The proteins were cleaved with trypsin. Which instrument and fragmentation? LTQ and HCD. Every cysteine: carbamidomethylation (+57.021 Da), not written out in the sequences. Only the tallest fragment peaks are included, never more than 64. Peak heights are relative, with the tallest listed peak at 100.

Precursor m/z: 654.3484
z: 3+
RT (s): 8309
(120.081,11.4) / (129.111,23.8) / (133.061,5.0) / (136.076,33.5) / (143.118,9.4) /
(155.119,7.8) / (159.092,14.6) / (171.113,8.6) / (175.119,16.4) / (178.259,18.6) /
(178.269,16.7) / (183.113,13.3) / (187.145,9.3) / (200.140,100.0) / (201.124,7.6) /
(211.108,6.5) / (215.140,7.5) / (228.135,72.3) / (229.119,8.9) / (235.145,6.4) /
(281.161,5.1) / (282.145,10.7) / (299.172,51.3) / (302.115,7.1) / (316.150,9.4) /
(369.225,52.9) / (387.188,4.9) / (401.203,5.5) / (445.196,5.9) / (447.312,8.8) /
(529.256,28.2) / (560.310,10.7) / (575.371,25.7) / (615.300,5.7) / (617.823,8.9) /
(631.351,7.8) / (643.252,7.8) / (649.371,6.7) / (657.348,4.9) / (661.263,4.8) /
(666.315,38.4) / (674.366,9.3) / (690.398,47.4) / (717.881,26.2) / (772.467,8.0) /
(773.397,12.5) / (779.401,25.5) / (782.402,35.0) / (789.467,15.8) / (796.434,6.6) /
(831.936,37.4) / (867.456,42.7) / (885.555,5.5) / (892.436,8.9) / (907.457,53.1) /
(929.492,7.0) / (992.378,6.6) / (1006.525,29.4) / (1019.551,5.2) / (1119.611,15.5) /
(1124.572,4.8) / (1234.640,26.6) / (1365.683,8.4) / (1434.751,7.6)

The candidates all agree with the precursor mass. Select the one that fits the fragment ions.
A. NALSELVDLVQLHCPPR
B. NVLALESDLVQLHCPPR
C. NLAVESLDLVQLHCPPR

C
Ion types: b and y; matched: 13 for A, 12 for B and 19 for C.

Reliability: 0.99
Matched peaks: 143.118 [AV-CO internal], 171.113 [AV internal], 175.119 [y1], 183.113 [SL-H2O internal], 200.140 [a2], 201.124 [SL internal], 211.108 [b2-NH3], 228.135 [b2], 229.119 [VE internal], 281.161 [b3-H2O], 282.145 [b3-NH3], 299.172 [b3], 316.150 [VES internal], 369.225 [y3], 387.188 [AVES internal], 445.196 [ESLD internal], 529.256 [y4], 560.310 [y9²⁺], 617.823 [y10²⁺], 666.315 [y5], 674.366 [y11²⁺], 717.881 [y12²⁺], 773.397 [y13-H2O²⁺], 779.401 [y6], 782.402 [y13²⁺], 831.936 [y14²⁺], 867.456 [y15²⁺], 907.457 [y7], 1006.525 [y8], 1119.611 [y9], 1234.640 [y10], 1434.751 [y12]